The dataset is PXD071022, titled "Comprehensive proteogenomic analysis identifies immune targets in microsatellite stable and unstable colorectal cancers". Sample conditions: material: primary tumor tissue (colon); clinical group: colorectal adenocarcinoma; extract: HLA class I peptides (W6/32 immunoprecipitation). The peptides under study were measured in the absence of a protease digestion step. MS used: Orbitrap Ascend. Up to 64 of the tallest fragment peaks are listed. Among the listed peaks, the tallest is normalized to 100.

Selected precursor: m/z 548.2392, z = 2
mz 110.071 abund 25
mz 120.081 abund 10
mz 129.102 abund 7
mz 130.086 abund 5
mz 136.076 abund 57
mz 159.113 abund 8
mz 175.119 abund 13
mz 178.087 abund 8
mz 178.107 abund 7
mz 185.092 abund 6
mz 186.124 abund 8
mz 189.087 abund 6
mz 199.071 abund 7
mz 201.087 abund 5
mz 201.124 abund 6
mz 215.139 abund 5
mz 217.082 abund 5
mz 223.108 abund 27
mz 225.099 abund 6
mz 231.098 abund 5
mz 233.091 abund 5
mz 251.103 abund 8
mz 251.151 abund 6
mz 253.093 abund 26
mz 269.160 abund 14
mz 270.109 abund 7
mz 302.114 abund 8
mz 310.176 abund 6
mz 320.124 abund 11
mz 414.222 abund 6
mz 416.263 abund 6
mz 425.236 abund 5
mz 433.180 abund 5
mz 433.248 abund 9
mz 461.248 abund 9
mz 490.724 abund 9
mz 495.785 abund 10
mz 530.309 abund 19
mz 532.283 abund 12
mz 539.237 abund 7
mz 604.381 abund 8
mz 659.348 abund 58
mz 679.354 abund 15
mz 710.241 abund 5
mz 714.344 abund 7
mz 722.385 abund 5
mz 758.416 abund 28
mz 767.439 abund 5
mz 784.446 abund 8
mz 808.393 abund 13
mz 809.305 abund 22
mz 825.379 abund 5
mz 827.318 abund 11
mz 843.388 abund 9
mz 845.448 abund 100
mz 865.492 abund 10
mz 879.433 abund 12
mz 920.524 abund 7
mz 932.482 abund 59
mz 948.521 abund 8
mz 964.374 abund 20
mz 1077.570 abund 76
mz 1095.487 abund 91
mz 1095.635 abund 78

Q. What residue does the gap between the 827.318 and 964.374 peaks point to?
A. The gap comes to 137.056. The residue that fits is histidine (H), residue mass 137.059.

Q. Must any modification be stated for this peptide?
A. The answer is no.

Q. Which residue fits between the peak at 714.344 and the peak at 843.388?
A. Gap: 129.044 | Match: glutamate (E) | Residue mass: 129.043

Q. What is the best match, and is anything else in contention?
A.
1. DHEDSGSVHL - very strong, 99%

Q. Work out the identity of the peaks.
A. 269.160 [y2] | 714.344 [y7] | 843.388 [y8] | 490.724 [y9^2] | 253.093 [b2] | 827.318 [b8] | 964.374 [b9] | 251.151 [y2-H2O] | 825.379 [y8-H2O] | 710.241 [b7-H2O] | 809.305 [b8-H2O] | 225.099 [a2] | 539.237 [prec-H2O^2] | 110.071 [H immonium]
Likely also present: DTAEFAANTR, charge 2, m/z 548.26; its peaks: 175.119 [y1] | 217.082 [b2] | 461.248 [y4] | 532.283 [y5] | 679.354 [y6] | 808.393 [y7] | 879.433 [y8]